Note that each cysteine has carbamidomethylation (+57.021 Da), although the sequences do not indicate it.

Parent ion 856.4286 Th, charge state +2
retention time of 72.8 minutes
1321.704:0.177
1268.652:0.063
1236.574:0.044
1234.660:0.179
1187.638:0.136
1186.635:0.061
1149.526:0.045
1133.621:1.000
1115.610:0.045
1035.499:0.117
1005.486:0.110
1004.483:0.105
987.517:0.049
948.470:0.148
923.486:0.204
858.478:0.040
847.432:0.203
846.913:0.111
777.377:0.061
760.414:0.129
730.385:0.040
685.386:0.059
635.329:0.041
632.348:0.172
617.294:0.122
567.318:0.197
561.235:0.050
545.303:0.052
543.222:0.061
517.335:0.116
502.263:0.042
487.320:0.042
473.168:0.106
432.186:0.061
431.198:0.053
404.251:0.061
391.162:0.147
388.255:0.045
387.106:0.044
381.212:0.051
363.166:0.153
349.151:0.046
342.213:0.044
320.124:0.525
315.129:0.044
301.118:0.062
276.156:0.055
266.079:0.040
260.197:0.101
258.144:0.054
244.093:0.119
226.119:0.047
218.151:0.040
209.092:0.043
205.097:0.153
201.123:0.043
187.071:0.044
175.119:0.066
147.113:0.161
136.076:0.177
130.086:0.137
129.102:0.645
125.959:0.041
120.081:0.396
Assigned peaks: {"120.081": "imm F", "129.102": "y1-18", "130.086": "y1-17", "136.076": "imm Y", "147.113": "y1", "187.071": "int(DA)", "205.097": "b2", "244.093": "int(QD)", "258.144": "y2-18", "276.156": "y2", "320.124": "b3", "363.166": "a4", "391.162": "b4", "404.251": "y3", "502.263": "int(PLYQ)", "517.335": "y4", "561.235": "b6-18", "567.318": "y9(2+)", "617.294": "int(PLYQD)", "760.414": "y6", "847.432": "precursor-18(2+)", "923.486": "y7", "1115.610": "y9-18", "1133.621": "y9", "1234.660": "y10", "1321.704": "y11"}
Match: FGDASTPLYQDLKEK, very strong
Modified residues: none; Calculated mass: 1710.8465 Da; Precursor error: -2.2 ppm; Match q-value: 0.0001; Measured neutral mass: 1710.843 Da

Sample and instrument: The sample analysed here came from Nematostella vectensis. The proteins underwent trypsin digestion. The instrument was Q Exactive, and the fragmentation method was HCD.